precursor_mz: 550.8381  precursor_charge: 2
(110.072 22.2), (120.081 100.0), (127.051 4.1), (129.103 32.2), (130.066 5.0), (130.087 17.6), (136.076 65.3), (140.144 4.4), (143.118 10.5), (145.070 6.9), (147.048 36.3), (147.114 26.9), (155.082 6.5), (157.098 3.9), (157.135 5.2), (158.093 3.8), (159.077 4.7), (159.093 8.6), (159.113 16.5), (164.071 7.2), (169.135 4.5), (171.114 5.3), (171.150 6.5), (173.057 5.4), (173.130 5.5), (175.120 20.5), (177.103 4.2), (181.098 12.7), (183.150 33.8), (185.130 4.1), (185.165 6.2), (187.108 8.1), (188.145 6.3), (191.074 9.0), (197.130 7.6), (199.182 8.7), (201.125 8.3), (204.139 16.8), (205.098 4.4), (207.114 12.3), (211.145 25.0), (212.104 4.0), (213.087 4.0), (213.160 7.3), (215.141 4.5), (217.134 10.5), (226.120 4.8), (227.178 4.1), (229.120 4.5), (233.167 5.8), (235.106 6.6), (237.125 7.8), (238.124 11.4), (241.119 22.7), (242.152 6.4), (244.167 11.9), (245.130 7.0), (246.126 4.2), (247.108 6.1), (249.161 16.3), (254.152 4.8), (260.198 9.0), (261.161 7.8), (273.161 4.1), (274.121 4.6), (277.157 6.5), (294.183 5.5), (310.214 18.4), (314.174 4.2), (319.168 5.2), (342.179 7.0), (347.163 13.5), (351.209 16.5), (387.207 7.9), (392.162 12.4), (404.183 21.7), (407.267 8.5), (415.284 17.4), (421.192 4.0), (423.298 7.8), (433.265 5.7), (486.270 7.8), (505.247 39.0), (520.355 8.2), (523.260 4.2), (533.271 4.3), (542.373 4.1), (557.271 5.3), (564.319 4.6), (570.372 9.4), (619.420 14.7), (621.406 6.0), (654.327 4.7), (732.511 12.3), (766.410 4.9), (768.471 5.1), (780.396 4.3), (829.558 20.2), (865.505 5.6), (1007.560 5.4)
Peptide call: GDVPLVLFLK
How sure: confident
Also possible: none
Modifications: none | Chemical formula: C54H89N11O13 | Monoisotopic mass: 1099.6641 Da | Backbone bonds with an ion: 8 of 9 | Neutral mass: 1099.662 Da
Assigned peaks: y1 = 147.114, y2 = 260.198, y3 = 407.267, y4 = 520.355, y5 = 619.420, y5++ = 310.214, y6 = 732.511, y7 = 829.558, y7++ = 415.284, b2 = 173.057, y1-H2O = 129.103, y1-NH3 = 130.087, int PLVL = 423.298, int PLVLF = 570.372, Imm-F = 120.081

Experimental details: Enzymatic digestion was performed using trypsin. Fragment ions were generated by HCD.